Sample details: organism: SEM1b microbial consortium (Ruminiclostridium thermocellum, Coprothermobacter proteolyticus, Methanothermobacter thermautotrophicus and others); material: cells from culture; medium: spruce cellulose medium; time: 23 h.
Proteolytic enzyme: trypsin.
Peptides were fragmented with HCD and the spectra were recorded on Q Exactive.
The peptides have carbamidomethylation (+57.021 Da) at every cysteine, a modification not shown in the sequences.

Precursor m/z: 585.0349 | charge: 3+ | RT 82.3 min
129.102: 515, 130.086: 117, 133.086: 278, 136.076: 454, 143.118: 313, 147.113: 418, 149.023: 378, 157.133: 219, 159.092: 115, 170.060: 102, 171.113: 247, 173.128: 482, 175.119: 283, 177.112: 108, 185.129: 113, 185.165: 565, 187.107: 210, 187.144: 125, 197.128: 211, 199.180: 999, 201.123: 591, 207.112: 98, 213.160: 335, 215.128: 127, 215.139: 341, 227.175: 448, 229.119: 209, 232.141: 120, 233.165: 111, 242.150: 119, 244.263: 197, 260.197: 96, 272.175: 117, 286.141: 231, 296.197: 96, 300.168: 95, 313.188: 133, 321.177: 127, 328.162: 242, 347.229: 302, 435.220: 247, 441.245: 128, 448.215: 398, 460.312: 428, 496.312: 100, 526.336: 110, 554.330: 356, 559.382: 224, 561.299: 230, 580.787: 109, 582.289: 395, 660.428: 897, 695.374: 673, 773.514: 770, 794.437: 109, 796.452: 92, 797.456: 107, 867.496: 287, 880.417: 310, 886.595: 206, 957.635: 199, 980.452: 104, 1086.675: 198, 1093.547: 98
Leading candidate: LLGAAGAIEAIITVLSIK
Certainty: 99%
Modifications: none
Precursor error: +3.9 ppm
Intensity explained: 40%
Bonds covered: 12 of 17
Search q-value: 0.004
Protein match: 3-oxoacyl-[acyl-carrier-protein] synthase 2 (Cthe_0932, A3DDY7)
Residues: 340-357
Taxon: Acetivibrio thermocellus
Residues whose order the peaks leave open: G3-A7
Peak identities:
129.102: y1-18
130.086: y1-17
147.113: y1
199.180: a2
227.175: b2
242.150: LGA internal
260.197: y2
313.188: LGAA internal
347.229: y3
460.312: y4
526.336: a7
554.330: b7
559.382: y5
660.428: y6
773.514: y7
796.452: b9
867.496: b10
886.595: y8
957.635: y9
1086.675: y10